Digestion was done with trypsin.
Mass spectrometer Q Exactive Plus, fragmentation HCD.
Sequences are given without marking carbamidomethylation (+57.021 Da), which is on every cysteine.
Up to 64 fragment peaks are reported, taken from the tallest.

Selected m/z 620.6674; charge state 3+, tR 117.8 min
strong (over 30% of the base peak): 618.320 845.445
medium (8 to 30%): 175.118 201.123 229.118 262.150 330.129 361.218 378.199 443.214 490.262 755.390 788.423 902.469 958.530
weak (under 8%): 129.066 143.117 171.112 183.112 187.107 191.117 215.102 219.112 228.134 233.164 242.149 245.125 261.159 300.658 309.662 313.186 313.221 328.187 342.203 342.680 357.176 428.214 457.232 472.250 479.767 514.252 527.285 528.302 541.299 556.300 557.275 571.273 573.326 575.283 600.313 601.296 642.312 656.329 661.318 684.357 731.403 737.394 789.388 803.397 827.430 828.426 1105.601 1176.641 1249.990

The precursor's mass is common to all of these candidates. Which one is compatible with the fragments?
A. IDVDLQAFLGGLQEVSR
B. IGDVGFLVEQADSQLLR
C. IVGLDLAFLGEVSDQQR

Answer A: IDVDLQAFLGGLQEVSR.

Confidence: 99%
Interpreted peaks: {"175.118": "y1 +R", "262.150": "y2 +S", "361.218": "y3 +V", "490.262": "y4 +E", "618.320": "y5 +Q", "309.662": "y5^2+", "731.403": "y6 +L", "788.423": "y7 +G", "845.445": "y8 +G", "958.530": "y9 +L", "479.767": "y9^2+", "1105.601": "y10 +F", "1176.641": "y11 +A", "229.118": "b2 +ID", "328.187": "b3 +V", "443.214": "b4 +D", "556.300": "b5 +L", "684.357": "b6 +Q", "755.390": "b7 +A", "902.469": "b8 +F", "245.125": "y2-NH3", "472.250": "y4-H2O", "600.313": "y5-H2O", "601.296": "y5-NH3", "300.658": "y5-H2O^2+", "827.430": "y8-H2O", "828.426": "y8-NH3", "201.123": "a2", "528.302": "a5", "143.117": "int(LG-CO)", "171.112": "int(LG)", "187.107": "int(VS)", "191.117": "int(AF-CO)", "215.102": "int(DV)", "219.112": "int(AF)", "228.134": "int(LGG)", "233.164": "int(FL-CO)", "242.149": "int(LQ)", "261.159": "int(FL)", "313.186": "int(LQA)", "330.129": "int(DVD)", "357.176": "int(DLQ)", "428.214": "int(DLQA)"}